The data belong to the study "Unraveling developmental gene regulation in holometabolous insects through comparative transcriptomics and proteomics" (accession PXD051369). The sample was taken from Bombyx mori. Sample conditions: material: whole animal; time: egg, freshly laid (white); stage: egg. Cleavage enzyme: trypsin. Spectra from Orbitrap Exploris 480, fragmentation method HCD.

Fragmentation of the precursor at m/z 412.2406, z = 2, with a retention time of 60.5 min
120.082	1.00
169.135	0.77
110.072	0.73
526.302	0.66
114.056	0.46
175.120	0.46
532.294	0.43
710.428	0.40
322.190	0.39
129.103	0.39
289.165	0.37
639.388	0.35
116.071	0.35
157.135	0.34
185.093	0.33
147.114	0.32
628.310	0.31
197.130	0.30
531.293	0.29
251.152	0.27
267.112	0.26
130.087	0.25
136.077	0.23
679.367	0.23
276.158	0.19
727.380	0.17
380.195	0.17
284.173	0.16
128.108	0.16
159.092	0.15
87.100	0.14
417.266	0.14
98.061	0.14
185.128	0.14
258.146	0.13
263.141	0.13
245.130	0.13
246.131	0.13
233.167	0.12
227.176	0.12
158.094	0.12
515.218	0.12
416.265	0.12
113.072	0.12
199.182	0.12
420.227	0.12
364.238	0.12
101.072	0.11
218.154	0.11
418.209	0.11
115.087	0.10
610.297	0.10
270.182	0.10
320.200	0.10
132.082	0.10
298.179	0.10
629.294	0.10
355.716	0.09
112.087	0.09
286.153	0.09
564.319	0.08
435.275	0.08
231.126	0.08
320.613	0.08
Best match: [+42.0106]-AALLHEK (99%)
PTMs: acetylation on the N-terminus; Theoretical neutral mass: 822.4600 Da; Error: +8.1 ppm; Share of listed intensity explained: 34%; Bonds covered: 5 of 6; Neutral mass: 822.467 Da
Annotated peaks:
147.114	y1
276.158	y2
526.302	y4
639.388	y5
320.200	y5++
710.428	y6
355.716	y6++
114.056	b1
185.093	b2
298.179	b3
129.103	y1-H2O
130.087	y1-NH3
258.146	y2-H2O
270.182	a3
364.238	LLH internal
380.195	LHE internal
435.275	ALLH internal
110.072	Imm-H